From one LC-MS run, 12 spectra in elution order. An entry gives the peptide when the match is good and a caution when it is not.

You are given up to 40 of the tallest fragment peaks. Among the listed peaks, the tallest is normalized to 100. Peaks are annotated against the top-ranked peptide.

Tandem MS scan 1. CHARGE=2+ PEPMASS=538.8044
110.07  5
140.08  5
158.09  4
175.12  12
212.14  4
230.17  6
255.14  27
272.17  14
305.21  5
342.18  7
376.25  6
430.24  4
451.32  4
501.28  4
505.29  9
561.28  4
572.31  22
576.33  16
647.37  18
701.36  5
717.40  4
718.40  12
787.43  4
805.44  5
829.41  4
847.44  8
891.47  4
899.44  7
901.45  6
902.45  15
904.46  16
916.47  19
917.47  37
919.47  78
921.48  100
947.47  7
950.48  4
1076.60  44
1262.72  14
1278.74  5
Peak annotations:
- y1 +R, 175.12
- y2 +P, 272.17
- y4 +AS, 430.24
- y5 +A, 501.28
- y6 +A, 572.31
- y7 +E, 701.36
- b1 +[+304.2071]-A, 376.25
- b2 +E, 505.29
- b3 +A, 576.33
- b4 +A, 647.37
- b5 +A, 718.40
- b6 +S, 805.44
- y1-NH3, 158.09
- y2-NH3, 255.14
- y3-NH3, 342.18
- b6-H2O, 787.43
- precursor, 1076.60
- whole tag, 305.21
Leading candidate: [+304.2071]-AEAAASPR (secure, 99%)
Elemental formula: C39[13C]7H78N12[15N]2O15; Precursor mass error: -0.4 ppm; Organism: Mus musculus

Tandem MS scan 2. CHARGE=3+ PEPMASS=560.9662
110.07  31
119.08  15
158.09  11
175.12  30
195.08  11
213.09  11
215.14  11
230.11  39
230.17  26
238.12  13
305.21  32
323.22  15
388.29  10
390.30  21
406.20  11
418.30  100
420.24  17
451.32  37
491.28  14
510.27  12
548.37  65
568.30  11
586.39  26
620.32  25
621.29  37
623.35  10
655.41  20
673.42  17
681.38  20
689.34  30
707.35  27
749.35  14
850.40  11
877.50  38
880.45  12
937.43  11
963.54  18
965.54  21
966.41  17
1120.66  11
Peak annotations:
- y1 +R, 175.12
- y4 +GSS, 406.20
- y6 +SQ, 621.29
- y7 +Q, 749.35
- y8 +T, 850.40
- y9 +S, 937.43
- b1 +[+304.2071]-I, 418.30
- b3 +PA, 586.39
- b4 +S, 673.42
- y1-NH3, 158.09
- b4-H2O, 655.41
- a1, 390.30
- internal ASA, 230.11
- whole tag, 305.21
Leading candidate: [+304.2071]-IPASASTQSQGSSR (secure, 99%)
Elemental formula: C62[13C]7H118N20[15N]2O26; Precursor mass error: +0.3 ppm; Organism: Mus musculus

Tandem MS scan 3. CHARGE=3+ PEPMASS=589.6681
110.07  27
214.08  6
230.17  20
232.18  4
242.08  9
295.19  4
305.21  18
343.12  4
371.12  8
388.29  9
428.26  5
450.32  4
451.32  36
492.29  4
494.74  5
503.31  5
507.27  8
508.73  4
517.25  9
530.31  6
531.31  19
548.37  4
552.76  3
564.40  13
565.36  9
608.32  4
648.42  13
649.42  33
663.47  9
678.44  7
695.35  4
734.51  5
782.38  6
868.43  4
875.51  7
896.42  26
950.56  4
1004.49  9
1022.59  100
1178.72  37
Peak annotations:
- y1 +K[+304.2071], 451.32
- y2 +L, 564.40
- y3 +V, 663.47
- y4 +A, 734.51
- b2 +[+304.2071]-SD, 507.27
- b3 +T, 608.32
- b4 +S, 695.35
- b5 +S, 782.38
- b6 +N, 896.42
- b7++ +H, 517.25
- b8++ +A, 552.76
- b7-NH3++, 508.73
- a6, 868.43
- imm(H), 110.07
- whole tag, 305.21
Leading candidate: [+304.2071]-SDTSSNHAVLK[+304.2071] (secure, 99%)
Elemental formula: C63[13C]14H129N17[15N]4O25; Precursor mass error: +0.3 ppm; Organism: Mus musculus

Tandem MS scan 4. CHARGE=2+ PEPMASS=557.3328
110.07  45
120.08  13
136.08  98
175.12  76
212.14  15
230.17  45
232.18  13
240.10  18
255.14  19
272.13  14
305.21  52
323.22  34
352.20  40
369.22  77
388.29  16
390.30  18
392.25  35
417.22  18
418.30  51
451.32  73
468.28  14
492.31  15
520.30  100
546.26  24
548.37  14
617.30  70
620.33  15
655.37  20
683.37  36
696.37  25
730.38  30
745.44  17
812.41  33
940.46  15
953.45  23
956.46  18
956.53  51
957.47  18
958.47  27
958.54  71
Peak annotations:
- y1 +R, 175.12
- y3 +PP, 369.22
- y6 +PTE, 696.37
- b1 +[+304.2071]-L, 418.30
- b4 +PTE, 745.44
- y2-NH3, 255.14
- y3-NH3, 352.20
- a1, 390.30
- whole tag, 305.21
Leading candidate: [+304.2071]-LPTEPPR (favoured, 70%)

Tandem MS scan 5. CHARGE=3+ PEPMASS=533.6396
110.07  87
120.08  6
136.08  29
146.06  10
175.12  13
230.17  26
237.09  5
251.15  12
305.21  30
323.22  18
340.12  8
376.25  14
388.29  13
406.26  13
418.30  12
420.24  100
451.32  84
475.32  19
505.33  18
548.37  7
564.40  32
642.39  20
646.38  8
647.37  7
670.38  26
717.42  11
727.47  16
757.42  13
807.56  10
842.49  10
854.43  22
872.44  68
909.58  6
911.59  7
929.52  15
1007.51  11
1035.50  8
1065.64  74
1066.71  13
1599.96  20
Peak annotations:
- y1 +K[+304.2071], 451.32
- y2 +L, 564.40
- y3 +Y, 727.47
- y4 +D, 842.49
- y5 +S, 929.52
- b1 +[+304.2071]-D, 420.24
- b3 +LH, 670.38
- b4 +S, 757.42
- b5 +D, 872.44
- b6 +Y, 1035.50
- b5-H2O, 854.43
- a2, 505.33
- a3, 642.39
- a6, 1007.51
- internal LH, 251.15
- internal HSD, 340.12
- imm(H), 110.07
- imm(Y), 136.08
- whole tag, 305.21
Leading candidate: [+304.2071]-DLHSDYLK[+304.2071] (secure, 99%)
Elemental formula: C60[13C]14H117N13[15N]4O21; Precursor mass error: +0.5 ppm; Organism: Mus musculus

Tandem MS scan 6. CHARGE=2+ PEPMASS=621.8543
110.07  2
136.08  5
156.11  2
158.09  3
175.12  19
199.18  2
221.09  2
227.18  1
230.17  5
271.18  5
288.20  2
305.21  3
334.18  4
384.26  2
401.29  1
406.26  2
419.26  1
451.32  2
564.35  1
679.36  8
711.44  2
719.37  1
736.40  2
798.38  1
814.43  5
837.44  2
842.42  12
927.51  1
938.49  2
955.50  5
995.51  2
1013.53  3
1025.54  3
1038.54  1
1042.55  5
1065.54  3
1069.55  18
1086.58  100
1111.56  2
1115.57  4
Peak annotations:
- y1 +R, 175.12
- y2 +L, 288.20
- y3 +L, 401.29
- y4 +Y, 564.35
- y6 +DG, 736.40
- y7 +T, 837.44
- b1 +[+304.2071]-T, 406.26
- b4 +TDG, 679.36
- b5 +Y, 842.42
- b6 +L, 955.50
- y1-NH3, 158.09
- y2-NH3, 271.18
- y3-NH3, 384.26
- y6-NH3, 719.37
- a5, 814.43
- a6, 927.51
- internal GYL, 334.18
- imm(Y), 136.08
- whole tag, 305.21
Leading candidate: [+304.2071]-TTDGYLLR (secure, 99%)
Elemental formula: C49[13C]7H92N12[15N]2O17; Precursor mass error: +0.0 ppm

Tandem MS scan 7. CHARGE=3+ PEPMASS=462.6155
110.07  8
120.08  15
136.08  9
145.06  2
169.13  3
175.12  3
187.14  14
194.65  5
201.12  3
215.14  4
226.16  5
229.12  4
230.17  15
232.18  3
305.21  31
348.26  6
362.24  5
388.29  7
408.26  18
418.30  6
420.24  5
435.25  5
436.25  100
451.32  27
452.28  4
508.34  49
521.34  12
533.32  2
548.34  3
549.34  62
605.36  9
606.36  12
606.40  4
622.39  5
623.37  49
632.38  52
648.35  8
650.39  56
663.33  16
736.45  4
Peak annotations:
- y1 +K[+304.2071], 451.32
- y1++, 226.16
- y2 +G, 508.34
- y3 +D, 623.37
- y4 +I, 736.45
- b1 +[+304.2071]-M, 436.25
- b2 +I, 549.34
- b3 +T, 650.39
- y3-H2O, 605.36
- b3-H2O, 632.38
- a1, 408.26
- a2, 521.34
- a3, 622.39
- internal IT-CO, 187.14
- internal ID-CO, 201.12
- internal IT, 215.14
- internal ID, 229.12
- whole tag, 305.21
Leading candidate: [+304.2071]-MITIDGK[+304.2071] (secure, 99%)
Elemental formula: C49[13C]14H110N10[15N]4O17S; Precursor mass error: +0.1 ppm; Organism: Mus musculus

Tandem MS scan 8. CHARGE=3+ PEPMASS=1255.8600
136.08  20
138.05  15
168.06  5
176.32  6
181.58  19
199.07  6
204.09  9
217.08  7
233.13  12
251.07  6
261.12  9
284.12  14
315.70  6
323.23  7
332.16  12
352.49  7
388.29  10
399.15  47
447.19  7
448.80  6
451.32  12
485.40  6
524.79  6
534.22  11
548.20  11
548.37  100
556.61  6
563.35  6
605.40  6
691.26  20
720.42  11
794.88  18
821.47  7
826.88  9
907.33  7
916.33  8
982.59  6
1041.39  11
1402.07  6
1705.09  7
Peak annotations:
- y1 +K[+304.2071], 451.32
- y2 +P, 548.37
- y4 +GD, 720.42
- y5 +T, 821.47
- y12++, 826.88
- b6, 691.26
- y12-CH4SO++, 794.88
- internal PAD, 284.12
- internal YPA, 332.16
- internal PADD, 399.15
- internal YPAD, 447.19
- internal PGDYD, 548.20
- imm(Y), 136.08
Leading candidate: [+42.0106]-SYPADDYESEAAYDPYAYPGDYDM[+15.9949]HTGDPK[+304.2071] (uncertain, 60%)

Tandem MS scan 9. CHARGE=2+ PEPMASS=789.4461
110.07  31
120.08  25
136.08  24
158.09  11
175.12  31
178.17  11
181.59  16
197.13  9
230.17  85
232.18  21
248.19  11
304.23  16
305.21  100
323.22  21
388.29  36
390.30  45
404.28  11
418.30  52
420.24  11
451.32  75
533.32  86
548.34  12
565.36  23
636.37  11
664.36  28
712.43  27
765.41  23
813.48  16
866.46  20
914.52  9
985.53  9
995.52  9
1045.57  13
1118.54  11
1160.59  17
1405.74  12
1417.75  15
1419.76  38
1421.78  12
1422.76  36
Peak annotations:
- y1 +K[+304.2071], 451.32
- y2 +N, 565.36
- y3 +F, 712.43
- y4 +T, 813.48
- y5 +T, 914.52
- y6 +M, 1045.57
- y7 +D, 1160.59
- b1 +[+304.2071]-I, 418.30
- b2 +D, 533.32
- b3 +M, 664.36
- b4 +T, 765.41
- b5 +T, 866.46
- y2-NH3, 548.34
- b6-H2O, 995.52
- a1, 390.30
- a3, 636.37
- imm(F), 120.08
- whole tag, 305.21
Leading candidate: [+304.2071]-IDMTTFNK[+304.2071] (secure, 99%)
Elemental formula: C58[13C]14H118N12[15N]4O20S; Precursor mass error: -0.2 ppm; Organism: Mus musculus

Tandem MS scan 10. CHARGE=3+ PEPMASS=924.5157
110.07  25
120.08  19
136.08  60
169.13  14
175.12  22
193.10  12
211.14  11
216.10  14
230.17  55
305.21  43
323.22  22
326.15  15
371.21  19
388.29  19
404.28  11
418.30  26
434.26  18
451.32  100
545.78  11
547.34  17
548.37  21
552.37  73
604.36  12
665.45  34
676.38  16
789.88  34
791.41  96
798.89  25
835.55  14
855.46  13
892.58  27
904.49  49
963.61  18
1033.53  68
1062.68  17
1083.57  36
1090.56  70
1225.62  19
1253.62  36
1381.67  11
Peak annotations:
- y1 +K[+304.2071], 451.32
- y2 +T, 552.37
- y3 +I, 665.45
- y5 +GL, 835.55
- y6 +G, 892.58
- y7 +A, 963.61
- y8 +V, 1062.68
- b1 +[+304.2071]-E, 434.26
- b2 +L, 547.34
- b3 +E, 676.38
- b4 +D, 791.41
- b5 +L, 904.49
- b6 +E, 1033.53
- b7 +G, 1090.56
- b8 +Y, 1253.62
- b9 +Q, 1381.67
- a8, 1225.62
- internal NT, 216.10
- imm(Y), 136.08
- whole tag, 305.21
Leading candidate: [+304.2071]-ELEDLEGYQNTIVAGGLITK[+304.2071] (secure, 99%)
Elemental formula: C111[13C]14H205N25[15N]4O40; Precursor mass error: +0.1 ppm; Organism: Mus musculus

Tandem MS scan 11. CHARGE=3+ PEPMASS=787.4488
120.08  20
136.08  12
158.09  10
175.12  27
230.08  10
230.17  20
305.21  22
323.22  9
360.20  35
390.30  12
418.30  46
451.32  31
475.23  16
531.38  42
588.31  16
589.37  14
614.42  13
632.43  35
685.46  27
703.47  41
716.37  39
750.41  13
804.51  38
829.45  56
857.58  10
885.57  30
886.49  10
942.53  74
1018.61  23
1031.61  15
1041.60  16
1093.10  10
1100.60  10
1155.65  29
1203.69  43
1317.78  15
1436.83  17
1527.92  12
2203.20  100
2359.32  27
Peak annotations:
- y1 +R, 175.12
- y5, 589.37
- y9, 1031.61
- b11++, 886.49
- y1-NH3, 158.09
- b14-NH3++, 1041.60
- imm(F), 120.08
- whole tag, 305.21
Leading candidate: [+304.2071]-GFGSDK[+304.2071]ESILELITSR (uncertain, 60%)

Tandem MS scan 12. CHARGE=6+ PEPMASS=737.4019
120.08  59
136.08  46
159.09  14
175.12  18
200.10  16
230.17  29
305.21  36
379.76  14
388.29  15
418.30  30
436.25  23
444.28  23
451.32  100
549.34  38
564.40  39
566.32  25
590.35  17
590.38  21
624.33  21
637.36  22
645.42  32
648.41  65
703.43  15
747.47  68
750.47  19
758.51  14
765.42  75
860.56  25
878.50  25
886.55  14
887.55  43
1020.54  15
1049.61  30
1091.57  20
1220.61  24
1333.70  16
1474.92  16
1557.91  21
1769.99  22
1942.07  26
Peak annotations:
- y1 +K[+304.2071], 451.32
- y2 +L, 564.40
- y4 +GE, 750.47
- b1 +[+304.2071]-M, 436.25
- b2 +L, 549.34
- b3 +V, 648.41
- b4 +V, 747.47
- b5 +L, 860.56
- b11, 1557.91
- b13 +PD, 1769.99
- b15 +TA, 1942.07
- internal QA, 200.10
- imm(F), 120.08
- whole tag, 305.21
Leading candidate: [+304.2071]-MLVVLLQANRDPDTAIDDAQVELDAQALFQAGELK[+304.2071] (probable, 90%)
Elemental formula: C182[13C]14H322N46[15N]4O62S; Precursor mass error: +0.6 ppm; Organism: Mus musculus

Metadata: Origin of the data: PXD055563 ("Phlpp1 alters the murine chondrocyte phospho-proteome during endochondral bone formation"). The sample was prepared from Mus musculus. Recorded for this sample: material: chondrocytes; extract: total protein (unenriched); fraction: 02. Enzyme: trypsin. Which instrument? Orbitrap Fusion Lumos.